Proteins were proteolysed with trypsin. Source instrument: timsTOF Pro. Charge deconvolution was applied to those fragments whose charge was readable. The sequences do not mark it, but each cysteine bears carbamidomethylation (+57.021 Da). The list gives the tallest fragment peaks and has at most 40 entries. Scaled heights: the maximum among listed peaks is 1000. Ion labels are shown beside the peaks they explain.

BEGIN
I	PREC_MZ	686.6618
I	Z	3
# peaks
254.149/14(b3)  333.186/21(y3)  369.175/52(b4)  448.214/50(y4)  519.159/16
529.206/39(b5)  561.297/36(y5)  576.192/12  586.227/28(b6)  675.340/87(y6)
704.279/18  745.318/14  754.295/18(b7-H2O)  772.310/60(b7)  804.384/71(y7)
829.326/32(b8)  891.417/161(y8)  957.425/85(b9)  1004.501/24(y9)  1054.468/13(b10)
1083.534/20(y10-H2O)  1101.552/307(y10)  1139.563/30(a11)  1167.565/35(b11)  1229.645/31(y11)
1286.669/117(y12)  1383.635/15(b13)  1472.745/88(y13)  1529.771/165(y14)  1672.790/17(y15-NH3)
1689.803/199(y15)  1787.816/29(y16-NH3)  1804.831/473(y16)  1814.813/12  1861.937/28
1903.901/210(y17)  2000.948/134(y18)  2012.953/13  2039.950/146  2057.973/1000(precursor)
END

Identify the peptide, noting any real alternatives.
1. GPVDCGWGKPISENLDSAR	0.99

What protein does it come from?
Sperm acrosome membrane-associated protein 1 (Spaca1, Q9DA48), residues 127 to 145.

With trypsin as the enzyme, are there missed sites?
Zero.

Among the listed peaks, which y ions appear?
y3, y4, y5, y6, y7, y8, y9, y10, y11, y12, y13, y14, y15, y16, y17 and y18.

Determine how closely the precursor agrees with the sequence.
Calculation gives m/z 686.6618, hence an error of 0.0 ppm.